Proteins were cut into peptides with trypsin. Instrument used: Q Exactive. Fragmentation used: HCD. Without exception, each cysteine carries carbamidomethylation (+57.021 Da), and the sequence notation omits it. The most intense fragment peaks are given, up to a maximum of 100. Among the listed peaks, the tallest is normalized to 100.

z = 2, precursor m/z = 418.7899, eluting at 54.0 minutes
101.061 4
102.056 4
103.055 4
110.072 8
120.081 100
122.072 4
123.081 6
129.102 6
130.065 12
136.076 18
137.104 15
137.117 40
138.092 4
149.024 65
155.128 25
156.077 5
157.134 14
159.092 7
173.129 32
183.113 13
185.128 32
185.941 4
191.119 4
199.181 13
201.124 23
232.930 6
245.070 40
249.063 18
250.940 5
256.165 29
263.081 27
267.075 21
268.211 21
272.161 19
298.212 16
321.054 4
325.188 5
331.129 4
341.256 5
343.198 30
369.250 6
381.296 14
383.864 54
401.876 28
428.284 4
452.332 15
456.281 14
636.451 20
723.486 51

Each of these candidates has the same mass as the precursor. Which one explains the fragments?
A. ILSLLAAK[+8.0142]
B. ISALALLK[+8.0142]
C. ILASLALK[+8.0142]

B (ISALALLK[+8.0142]).

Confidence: 0.99
Ion assignments:
m/z 723.486: y7
m/z 137.117: y1-H2O
m/z 173.129: a2
m/z 343.198: int SALA
m/z 256.165: int ALA
m/z 155.128: y1
m/z 201.124: b2
m/z 268.211: y2
m/z 636.451: y6
m/z 272.161: b3
m/z 298.212: int LAL
m/z 452.332: y4
m/z 381.296: y3
m/z 456.281: b5
m/z 183.113: b2-H2O
m/z 369.250: int ALAL
m/z 428.284: a5